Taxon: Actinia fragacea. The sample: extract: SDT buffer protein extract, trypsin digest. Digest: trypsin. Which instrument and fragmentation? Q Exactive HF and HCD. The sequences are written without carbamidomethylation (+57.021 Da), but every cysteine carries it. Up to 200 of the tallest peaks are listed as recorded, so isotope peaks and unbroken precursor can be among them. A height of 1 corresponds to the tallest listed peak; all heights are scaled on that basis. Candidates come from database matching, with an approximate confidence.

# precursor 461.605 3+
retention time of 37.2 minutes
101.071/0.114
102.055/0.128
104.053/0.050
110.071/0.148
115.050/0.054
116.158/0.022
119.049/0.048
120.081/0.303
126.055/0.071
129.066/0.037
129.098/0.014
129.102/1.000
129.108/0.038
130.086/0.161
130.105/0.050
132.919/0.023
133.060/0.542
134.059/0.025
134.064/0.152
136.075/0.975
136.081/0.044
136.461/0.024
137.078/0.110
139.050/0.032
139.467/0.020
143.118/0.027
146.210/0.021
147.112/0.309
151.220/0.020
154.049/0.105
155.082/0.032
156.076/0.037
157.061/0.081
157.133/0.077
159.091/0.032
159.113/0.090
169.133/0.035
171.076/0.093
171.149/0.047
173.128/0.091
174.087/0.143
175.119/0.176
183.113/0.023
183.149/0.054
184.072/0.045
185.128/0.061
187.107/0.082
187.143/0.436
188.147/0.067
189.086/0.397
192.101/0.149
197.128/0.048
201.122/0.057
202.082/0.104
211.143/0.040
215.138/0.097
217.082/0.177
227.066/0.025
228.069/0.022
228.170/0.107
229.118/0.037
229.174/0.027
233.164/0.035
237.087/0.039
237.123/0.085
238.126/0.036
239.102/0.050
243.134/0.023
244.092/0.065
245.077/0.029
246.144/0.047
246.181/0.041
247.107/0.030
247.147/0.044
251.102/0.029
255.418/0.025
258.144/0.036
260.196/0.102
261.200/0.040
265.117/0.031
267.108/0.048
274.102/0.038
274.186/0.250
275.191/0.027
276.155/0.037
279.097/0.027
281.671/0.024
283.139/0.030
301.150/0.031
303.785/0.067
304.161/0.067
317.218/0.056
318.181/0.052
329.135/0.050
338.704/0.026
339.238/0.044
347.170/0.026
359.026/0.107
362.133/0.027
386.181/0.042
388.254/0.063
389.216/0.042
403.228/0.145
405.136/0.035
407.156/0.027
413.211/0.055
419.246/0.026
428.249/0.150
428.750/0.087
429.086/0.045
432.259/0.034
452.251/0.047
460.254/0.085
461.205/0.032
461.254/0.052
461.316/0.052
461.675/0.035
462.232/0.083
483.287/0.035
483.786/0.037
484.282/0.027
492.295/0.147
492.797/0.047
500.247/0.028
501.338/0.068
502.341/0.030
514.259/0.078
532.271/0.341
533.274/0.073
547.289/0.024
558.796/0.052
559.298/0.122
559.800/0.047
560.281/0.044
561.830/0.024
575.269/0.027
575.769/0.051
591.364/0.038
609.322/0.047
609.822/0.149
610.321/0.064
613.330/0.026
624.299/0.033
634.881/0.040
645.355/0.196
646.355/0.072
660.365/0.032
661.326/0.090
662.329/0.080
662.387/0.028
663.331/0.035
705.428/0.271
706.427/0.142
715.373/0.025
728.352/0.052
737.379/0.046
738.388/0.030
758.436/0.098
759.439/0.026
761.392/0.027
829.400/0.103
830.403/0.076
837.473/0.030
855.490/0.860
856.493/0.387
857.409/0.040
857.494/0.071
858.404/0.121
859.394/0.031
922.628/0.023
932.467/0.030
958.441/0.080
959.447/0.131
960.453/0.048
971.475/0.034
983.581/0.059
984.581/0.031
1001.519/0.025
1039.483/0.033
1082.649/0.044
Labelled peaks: {"175.12": "y1 +R", "274.19": "y2 +V", "403.23": "y3 +E", "532.27": "y4 +E", "645.36": "y5 +L", "758.44": "y6 +L", "855.49": "y7 +P", "428.25": "y7 2+", "983.58": "y8 +K", "492.30": "y8 2+", "1082.65": "y9 +V", "591.36": "y10 2+ +V", "634.88": "y11 2+ +S", "202.08": "b2 +NS", "301.15": "b3 +V", "514.26": "y4-H2O", "837.47": "y7-H2O", "419.25": "y7-H2O 2+", "483.29": "y8-H2O 2+", "483.79": "y8-NH3 2+", "184.07": "b2-H2O", "283.14": "b3-H2O", "174.09": "a2", "339.24": "internal KPL", "102.06": "imm E", "275.19": "y2 isotope", "428.75": "y7 2+ isotope", "492.80": "y8 2+ isotope", "533.27": "y4 isotope", "646.36": "y5 isotope", "759.44": "y6 isotope", "856.49": "y7 isotope", "857.49": "y7 2nd isotope", "984.58": "y8 isotope"}
Putative peptide: NSVVKPLLEEVR 99%
Formula: C61H107N17O19
Monoisotopic mass: 1381.7929 Da
Explained intensity: 26%
Backbone bonds with an ion: 11 of 11
Source protein: Counting factor 60-like (LOC116299823, A0A6P8I8L1)
Protein positions: 230-241
Order not shown by the fragments: none